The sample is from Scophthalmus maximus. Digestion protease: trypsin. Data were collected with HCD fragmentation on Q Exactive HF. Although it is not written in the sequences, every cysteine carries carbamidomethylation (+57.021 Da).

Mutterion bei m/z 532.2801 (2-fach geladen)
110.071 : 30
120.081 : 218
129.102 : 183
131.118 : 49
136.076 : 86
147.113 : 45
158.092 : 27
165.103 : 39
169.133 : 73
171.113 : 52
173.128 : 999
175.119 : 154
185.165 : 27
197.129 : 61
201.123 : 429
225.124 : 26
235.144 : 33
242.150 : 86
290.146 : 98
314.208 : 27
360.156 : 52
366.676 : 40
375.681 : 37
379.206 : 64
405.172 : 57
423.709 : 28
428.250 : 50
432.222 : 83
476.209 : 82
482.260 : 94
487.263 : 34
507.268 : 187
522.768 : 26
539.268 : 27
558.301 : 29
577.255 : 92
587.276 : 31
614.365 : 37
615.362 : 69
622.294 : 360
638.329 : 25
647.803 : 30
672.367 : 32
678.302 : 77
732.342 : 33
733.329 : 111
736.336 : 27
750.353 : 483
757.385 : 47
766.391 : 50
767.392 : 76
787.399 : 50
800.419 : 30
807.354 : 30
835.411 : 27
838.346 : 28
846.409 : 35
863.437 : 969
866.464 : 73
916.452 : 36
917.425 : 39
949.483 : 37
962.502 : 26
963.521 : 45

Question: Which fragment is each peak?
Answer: 175.119 y1; 379.206 y3; 507.268 y4; 622.294 y5; 750.353 y6; 375.681 y6++; 863.437 y7; 432.222 y7++; 962.502 y8; 201.123 b2; 314.208 b3; 158.092 y1-NH3; 732.342 y6-H2O; 733.329 y6-NH3; 366.676 y6-H2O++; 846.409 y7-NH3; 423.709 y7-NH3++; 173.128 a2; 242.150 internal LQ; 120.081 immonium F

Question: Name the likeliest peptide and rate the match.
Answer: TVLQDQGFR (confident)

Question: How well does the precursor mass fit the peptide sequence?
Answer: With a calculated m/z of 532.2802, the error comes to -0.2 ppm.